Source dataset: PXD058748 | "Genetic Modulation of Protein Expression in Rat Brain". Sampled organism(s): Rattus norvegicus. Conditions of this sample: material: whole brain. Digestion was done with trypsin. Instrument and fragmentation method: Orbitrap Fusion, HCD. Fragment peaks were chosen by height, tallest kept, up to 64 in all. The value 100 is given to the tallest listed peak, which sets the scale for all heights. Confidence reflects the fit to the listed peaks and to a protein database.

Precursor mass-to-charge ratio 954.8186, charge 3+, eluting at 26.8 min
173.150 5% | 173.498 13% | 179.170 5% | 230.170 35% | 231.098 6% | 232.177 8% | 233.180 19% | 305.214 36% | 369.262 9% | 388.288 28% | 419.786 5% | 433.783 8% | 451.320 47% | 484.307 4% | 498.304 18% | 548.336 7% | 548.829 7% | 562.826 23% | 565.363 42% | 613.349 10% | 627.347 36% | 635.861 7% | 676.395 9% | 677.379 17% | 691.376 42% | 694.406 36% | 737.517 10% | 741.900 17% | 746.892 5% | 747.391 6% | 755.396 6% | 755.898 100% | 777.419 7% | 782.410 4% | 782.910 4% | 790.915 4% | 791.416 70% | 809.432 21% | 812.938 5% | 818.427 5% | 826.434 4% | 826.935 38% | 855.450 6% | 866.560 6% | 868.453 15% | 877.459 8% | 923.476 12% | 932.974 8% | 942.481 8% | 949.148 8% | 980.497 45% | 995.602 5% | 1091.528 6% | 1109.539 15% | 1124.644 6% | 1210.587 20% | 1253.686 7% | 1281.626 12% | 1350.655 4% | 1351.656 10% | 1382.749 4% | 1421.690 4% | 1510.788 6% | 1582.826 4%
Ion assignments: y1 (451.320), y2 (565.363), y3 (694.406), y4 (809.432), y5 (923.476), y6 (980.497), y7 (1109.539), y8 (1210.587), y9 (1281.626), b1 (737.517), b1^2 (369.262), b2 (866.560), b2^2 (433.783), b3 (995.602), b3^2 (498.304), b4 (1124.644), b4^2 (562.826), b5 (1253.686), b5^2 (627.347), b6^2 (691.376), b7 (1510.788), b7^2 (755.898), b8^2 (791.416), b9^2 (826.935), b10^2 (877.459), y2-NH3 (548.336), y3-H2O (676.395), y3-NH3 (677.379), y7-H2O (1091.528), b7-H2O^2 (746.892), b7-NH3^2 (747.391), b8-H2O^2 (782.410), b8-NH3^2 (782.910), b9-NH3^2 (818.427), b10-H2O^2 (868.453), b11-H2O^2 (932.974), p-NH3^3 (949.148), int TE (231.098), whole tag (305.214)
Candidate: [+304.2071]-K[+304.2071]EEEEQEAATEGNDENK[+304.2071] (firm, 99%)
Modified residues: a TMTpro tag on the N-terminus, a TMTpro tag on K1 and a TMTpro tag on K17 | Formula: C100[13C]21H195N25[15N]6O47 | Precursor error: -0.3 ppm | Intensity explained: 77% | Backbone bonds with an ion: 16 of 16 | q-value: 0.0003 | Protein: High mobility group nucleosome-binding domain-containing protein 5 (Hmgn5, B4F777) | Species: Rattus norvegicus | Residues the ladder does not order: none